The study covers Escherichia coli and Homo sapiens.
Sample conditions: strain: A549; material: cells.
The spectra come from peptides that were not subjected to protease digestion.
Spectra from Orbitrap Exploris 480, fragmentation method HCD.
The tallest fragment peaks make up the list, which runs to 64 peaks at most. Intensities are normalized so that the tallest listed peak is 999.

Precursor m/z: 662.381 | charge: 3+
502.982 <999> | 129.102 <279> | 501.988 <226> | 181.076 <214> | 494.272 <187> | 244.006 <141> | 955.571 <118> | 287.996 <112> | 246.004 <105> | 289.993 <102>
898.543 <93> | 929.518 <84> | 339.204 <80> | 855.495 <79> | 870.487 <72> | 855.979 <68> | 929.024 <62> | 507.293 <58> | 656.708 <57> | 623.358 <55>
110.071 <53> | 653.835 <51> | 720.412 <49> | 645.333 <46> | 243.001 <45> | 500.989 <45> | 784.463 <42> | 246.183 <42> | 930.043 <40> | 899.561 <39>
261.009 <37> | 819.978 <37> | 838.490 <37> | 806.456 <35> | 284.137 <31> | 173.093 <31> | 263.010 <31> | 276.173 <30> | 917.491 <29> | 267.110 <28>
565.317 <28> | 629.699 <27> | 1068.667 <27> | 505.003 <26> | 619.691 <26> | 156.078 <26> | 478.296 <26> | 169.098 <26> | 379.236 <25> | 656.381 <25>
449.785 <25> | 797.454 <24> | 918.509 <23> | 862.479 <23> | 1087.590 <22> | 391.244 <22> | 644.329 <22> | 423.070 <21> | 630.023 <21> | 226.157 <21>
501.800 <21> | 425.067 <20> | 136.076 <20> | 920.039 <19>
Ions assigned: 246.18 (y2 +KV), 898.54 (y8), 449.79 (y8^2), 955.57 (y9 +G), 478.30 (y9^2), 1068.67 (y10 +L), 720.41 (y14^2), 784.46 (y15^2 +K), 819.98 (y16^2 +A), 855.50 (y17^2 +A), 929.02 (y18^2 +F), 619.69 (y18^3), 276.17 (b2 +KF), 917.49 (b9), 1087.59 (b11 +LG), 806.46 (b16^2), 870.49 (b17^2 +K), 920.04 (y18-H2O^2), 656.38 (precursor-H2O^3), 656.71 (precursor-NH3^3), 929.52 (y18^2 M+1)
Proposed peptide: KFAAKGEGQLGPAERAKKV [99%]
PTMs: none
Calculated mass: 1984.1218 Da
Order not shown by the fragments: G6-Q9, P12-A16, K18-V19